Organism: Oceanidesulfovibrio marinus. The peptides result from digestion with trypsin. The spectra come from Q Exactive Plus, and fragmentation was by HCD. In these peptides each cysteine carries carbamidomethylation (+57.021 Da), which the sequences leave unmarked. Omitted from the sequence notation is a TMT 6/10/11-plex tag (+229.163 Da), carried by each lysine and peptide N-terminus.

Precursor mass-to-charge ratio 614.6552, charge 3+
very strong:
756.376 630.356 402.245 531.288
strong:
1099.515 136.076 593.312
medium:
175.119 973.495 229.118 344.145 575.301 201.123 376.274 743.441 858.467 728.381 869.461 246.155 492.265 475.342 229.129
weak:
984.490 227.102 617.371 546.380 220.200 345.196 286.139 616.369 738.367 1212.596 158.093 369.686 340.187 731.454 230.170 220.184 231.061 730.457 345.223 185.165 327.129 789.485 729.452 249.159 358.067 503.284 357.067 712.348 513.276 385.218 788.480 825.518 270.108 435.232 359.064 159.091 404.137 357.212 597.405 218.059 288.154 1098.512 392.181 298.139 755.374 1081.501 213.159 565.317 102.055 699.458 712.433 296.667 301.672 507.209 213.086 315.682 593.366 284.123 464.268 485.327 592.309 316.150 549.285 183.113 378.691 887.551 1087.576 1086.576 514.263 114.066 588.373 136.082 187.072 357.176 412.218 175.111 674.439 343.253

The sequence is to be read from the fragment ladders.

Charge 3+ and m/z 614.6552 put the neutral mass of the precursor at 1840.944 Da.

Starting from water plus a proton (19.018), the y series reads from the C-terminus:
y1 175.119: +156.101 = R
y2 246.155: +71.036 = A
y3 345.223: +99.068 = V
y4 402.245: +57.022 = G
y5 531.288: +129.043 = E
y6 630.356: +99.068 = V
y7 743.441: +113.085 = L/I
y8 858.467: +115.026 = D
y9 973.495: +115.028 = D
y10 1086.576: +113.081 = L/I
Going from the last y ion to the whole peptide (MH+): 755.38 = a gap of unknown composition

The b series is read from the N-terminus and starts from a proton (1.007):
b1 345.196: +344.189 = D with the terminal +229.16
b2 492.265: +147.069 = F
b3 593.312: +101.047 = T
b4 756.376: +163.064 = Y
b5 869.461: +113.085 = L/I
b6 984.490: +115.029 = D
b7 1099.515: +115.025 = D
b8 1212.596: +113.081 = L/I

Sequence matched: DFTYIDDIVEGVAR (theoretical mass 1840.941 Da). Note that the steps do not separate L from I.

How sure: 0.99
Marked peaks: imm. E (102.06), imm. Y (136.08), y1-NH3 (158.09), y1 (175.12), internal-IV-CO (185.17), internal-EG (187.07), internal-ID-CO (201.12), internal-IV (213.16), internal-ID (229.12), y2-NH3 (229.13), tag ion (230.17), internal-DD (231.06), y2 (246.16), internal-VEG (286.14), y6++ (315.68), internal-IDD (344.15), b1 (345.20), y3 (345.22), internal-EGVA (357.18), y4-NH3 (385.22), internal-YID (392.18), y4 (402.25), a2 (464.27), b2 (492.27), internal-YIDD (507.21), y5-H2O (513.28), y5-NH3 (514.26), y5 (531.29), a3 (565.32), b3-H2O (575.30), b3 (593.31), y6 (630.36), a4 (728.38), b4-H2O (738.37), y7 (743.44), b4 (756.38), y8 (858.47), b5 (869.46), y9 (973.50), b6 (984.49), b7-H2O (1081.50), y10 (1086.58), y10 13C (1087.58), b7 (1099.52), b8 (1212.60)
Probably co-isolated: LCLIPGDGIGPEIVNQAVK, 4+, precursor 613.61. Ions: y1 (376.27), y2 (475.34), b2 (503.28), y3 (546.38), b3 (616.37), y4 (674.44), b4 (729.45), y5 (788.48), y6 (887.55)